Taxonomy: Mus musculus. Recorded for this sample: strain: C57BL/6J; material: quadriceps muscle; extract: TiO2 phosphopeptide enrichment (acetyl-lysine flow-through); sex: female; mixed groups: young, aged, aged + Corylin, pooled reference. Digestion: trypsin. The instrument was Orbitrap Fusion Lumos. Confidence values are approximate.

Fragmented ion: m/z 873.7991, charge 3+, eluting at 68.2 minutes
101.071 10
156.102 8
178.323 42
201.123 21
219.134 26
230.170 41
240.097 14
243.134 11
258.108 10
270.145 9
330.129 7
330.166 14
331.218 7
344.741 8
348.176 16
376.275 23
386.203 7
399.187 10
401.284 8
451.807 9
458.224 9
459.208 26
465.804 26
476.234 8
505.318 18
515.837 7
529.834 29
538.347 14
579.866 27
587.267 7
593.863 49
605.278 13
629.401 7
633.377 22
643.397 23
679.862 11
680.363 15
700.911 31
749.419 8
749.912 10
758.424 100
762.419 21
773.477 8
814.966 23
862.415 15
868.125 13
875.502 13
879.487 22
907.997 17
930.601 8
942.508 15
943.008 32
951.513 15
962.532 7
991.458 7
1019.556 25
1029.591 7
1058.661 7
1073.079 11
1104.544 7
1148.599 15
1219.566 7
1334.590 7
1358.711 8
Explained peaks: 376.275 is y1 +K(tmt) | 505.318 is y2 +E | 633.377 is y3 +Q | 762.419 is y4 +E | 875.502 is y5 +L | 962.532 is y6 +S | 1019.556 is y7 +G | 1148.599 is y8 +E | 331.218 is b1 +(tmt)-T | 1358.711 is b9 | 868.125 is parent-NH3+++ | 101.071 is immonium Q | 230.170 is intact tag
Candidate: (tmt)-TK(lac)LEQQVDDLEGSLEQEK(tmt)
Estimated confidence: 70%
Alternative assignments: none